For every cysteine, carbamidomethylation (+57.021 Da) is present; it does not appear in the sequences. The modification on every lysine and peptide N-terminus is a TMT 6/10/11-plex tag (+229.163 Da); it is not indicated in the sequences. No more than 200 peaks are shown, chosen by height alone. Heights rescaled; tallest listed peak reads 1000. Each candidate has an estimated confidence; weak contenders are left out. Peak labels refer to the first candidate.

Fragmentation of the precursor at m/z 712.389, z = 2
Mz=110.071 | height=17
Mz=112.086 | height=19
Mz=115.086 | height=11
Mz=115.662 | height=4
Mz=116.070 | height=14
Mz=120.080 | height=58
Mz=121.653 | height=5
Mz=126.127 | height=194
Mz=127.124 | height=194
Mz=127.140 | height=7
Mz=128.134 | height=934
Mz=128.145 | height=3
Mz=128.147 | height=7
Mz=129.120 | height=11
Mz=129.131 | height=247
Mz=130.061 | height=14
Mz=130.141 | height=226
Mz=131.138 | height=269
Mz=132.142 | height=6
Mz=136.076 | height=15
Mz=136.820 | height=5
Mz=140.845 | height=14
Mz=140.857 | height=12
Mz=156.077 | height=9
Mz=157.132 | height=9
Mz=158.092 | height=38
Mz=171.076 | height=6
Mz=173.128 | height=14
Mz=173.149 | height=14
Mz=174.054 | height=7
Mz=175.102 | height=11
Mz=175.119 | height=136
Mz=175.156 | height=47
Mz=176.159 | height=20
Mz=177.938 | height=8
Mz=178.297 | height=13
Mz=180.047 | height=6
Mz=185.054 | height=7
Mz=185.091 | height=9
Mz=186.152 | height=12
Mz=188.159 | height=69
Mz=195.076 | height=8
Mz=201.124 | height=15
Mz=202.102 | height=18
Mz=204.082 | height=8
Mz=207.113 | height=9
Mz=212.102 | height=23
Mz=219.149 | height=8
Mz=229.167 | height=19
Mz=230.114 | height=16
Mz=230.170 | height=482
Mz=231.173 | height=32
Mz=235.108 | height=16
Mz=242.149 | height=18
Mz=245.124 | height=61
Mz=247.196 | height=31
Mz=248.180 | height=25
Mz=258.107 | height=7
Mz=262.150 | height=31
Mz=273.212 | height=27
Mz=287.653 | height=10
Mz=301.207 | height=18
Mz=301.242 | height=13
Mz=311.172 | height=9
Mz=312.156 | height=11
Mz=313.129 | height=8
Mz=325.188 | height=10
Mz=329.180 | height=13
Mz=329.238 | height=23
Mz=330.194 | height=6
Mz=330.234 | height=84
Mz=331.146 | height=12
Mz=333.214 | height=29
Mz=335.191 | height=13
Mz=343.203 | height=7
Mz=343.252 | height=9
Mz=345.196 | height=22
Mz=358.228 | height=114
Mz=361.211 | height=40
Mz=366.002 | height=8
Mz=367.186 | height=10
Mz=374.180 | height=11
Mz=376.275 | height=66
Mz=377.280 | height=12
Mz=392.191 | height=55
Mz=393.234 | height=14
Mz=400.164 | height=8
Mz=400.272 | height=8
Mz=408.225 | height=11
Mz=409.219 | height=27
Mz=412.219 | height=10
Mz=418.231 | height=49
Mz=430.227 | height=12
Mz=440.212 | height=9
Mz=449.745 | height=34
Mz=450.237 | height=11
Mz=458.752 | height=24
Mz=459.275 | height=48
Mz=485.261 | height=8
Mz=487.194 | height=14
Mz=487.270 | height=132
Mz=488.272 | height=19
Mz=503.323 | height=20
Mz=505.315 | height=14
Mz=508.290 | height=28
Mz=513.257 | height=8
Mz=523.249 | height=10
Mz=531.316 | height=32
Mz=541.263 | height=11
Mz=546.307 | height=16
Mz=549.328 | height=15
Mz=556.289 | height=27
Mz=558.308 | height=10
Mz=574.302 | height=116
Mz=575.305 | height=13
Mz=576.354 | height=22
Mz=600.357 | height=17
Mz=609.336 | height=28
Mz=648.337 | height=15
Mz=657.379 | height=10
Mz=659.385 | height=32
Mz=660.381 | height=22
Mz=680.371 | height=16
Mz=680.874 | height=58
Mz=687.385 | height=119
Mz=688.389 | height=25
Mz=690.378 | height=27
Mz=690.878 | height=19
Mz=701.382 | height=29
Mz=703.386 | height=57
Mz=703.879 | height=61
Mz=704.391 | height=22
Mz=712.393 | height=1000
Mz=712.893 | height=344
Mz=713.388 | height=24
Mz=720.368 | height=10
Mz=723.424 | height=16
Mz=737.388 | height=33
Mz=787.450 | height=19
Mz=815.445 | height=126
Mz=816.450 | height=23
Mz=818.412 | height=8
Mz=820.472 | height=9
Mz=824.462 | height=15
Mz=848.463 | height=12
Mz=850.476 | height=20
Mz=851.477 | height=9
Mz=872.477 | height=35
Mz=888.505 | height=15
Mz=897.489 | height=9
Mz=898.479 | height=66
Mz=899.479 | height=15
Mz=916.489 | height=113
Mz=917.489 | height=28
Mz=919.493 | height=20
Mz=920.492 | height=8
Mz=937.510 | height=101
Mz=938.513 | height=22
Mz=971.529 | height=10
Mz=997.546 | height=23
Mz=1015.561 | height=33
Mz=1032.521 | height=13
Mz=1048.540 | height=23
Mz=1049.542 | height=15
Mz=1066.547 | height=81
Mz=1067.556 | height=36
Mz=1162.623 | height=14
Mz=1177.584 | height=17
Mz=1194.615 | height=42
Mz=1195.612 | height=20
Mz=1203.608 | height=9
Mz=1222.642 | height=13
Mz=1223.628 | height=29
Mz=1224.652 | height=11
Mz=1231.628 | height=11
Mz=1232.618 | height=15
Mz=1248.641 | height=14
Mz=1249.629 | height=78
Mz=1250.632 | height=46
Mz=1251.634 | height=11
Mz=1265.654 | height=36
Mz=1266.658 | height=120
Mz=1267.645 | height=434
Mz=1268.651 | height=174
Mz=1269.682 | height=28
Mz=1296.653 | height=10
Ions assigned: 175.119 is y_1 +R, 262.150 is y_2 +S, 409.219 is y_3 +F, 508.290 is y_4 +V, 609.336 is y_5 +T, 737.388 is y_6 +Q, 850.476 is y_7 +L, 937.510 is y_8 +S, 1066.547 is y_9 +E, 358.228 is b_1 +Q, 487.270 is b_2 +E, 574.302 is b_3 +S, 687.385 is b_4 +L, 815.445 is b_5 +Q, 916.489 is b_6 +T, 1015.561 is b_7 +V, 1162.623 is b_8 +F, 158.092 is y_1-NH3, 245.124 is y_2-NH3, 392.191 is y_3-NH3, 720.368 is y_6-NH3, 919.493 is y_8-H2O, 1048.540 is y_9-H2O, 556.289 is b_3-H2O, 898.479 is b_6-H2O, 997.546 is b_7-H2O, 330.234 is a_1, 459.275 is a_2, 546.307 is a_3, 787.450 is a_5, 703.386 is parent-H2O^2+, 703.879 is parent-NH3^2+, 712.393 is parent^2+, 173.128 is internal SL-CO, 201.124 is internal SL, 207.113 is internal FS-CO, 212.102 is internal QT-H2O, 230.114 is internal QT, 235.108 is internal FS, 242.149 is internal LQ, 311.172 is internal SLQ-H2O, 329.180 is internal SLQ, 430.227 is internal SLQT, 112.086 is R-NH3 immonium, 120.080 is F immonium, 230.170 is cleaved tag, 126.127 is reporter ion, 127.124 is reporter ion, 127.140 is reporter ion, 128.134 is reporter ion, 129.131 is reporter ion, 130.141 is reporter ion, 131.138 is reporter ion, 132.142 is reporter ion isotope, 231.173 is cleaved tag isotope, 488.272 is b_2 isotope, 575.305 is b_3 isotope, 688.389 is b_4 isotope, 712.893 is parent^2+ isotope, 816.450 is b_5 isotope, 851.477 is y_7 isotope, 899.479 is b_6-H2O isotope, 917.489 is b_6 isotope, 920.492 is y_8-H2O isotope, 938.513 is y_8 isotope, 1049.542 is y_9-H2O isotope, 1067.556 is y_9 isotope
Candidate: QESLQTVFSR - 99%
Theoretical neutral mass: 1422.7670 Da
Protein match: Microtubule-actin cross-linking factor 1, isoforms 1/2/3/4 (Macf1, Q9QXZ0)
Protein positions: 4419-4428
Neutral mass: 1422.763 Da

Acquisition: Species in the dataset: Homo sapiens and Mus musculus. Digested with trypsin. The technique used to fragment the peptides was HCD.